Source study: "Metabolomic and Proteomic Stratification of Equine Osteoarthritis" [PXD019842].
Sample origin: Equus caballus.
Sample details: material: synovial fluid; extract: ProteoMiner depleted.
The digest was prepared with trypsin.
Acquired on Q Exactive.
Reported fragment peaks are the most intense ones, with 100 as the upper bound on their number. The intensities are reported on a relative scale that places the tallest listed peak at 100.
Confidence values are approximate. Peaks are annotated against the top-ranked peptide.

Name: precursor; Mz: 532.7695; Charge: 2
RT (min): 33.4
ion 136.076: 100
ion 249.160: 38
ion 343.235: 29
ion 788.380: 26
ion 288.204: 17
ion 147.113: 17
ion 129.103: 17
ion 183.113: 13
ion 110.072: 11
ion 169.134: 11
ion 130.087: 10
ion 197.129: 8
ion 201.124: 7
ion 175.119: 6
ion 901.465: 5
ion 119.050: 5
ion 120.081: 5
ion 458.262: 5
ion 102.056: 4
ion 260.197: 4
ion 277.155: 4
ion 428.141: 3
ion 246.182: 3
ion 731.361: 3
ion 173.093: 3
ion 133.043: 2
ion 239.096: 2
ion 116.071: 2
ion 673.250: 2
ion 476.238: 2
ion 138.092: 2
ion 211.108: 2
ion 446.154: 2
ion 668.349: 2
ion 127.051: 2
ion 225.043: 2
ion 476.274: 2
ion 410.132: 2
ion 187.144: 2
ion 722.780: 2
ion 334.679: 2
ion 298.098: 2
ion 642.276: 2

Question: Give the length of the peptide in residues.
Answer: Residues: 10.

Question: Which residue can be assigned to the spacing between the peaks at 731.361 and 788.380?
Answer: The gap comes to 57.019. The residue that fits is glycine (G), residue mass 57.021.

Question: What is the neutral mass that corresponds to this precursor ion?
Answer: In daltons, 1063.524, from (m/z − 1.00728) × 2.

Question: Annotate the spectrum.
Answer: 147.113 [y1+ +K], 246.182 [y2+ +V], 343.235 [y3+ +P], 458.262 [y4+ +D], 731.361 [y7+ +GTD], 788.380 [y8+ +G], 901.465 [y9+ +L], 277.155 [b2+ +YL], 129.103 [y1-H2O+], 130.087 [y1-NH3+], 249.160 [a2+], 169.134 [internal PV-CO], 197.129 [internal PV], 136.076 [imm Y]

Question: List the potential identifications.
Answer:
  YLGGTDDPVK 99%

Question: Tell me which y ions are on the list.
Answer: y1, y2, y3, y4, y7, y8 and y9.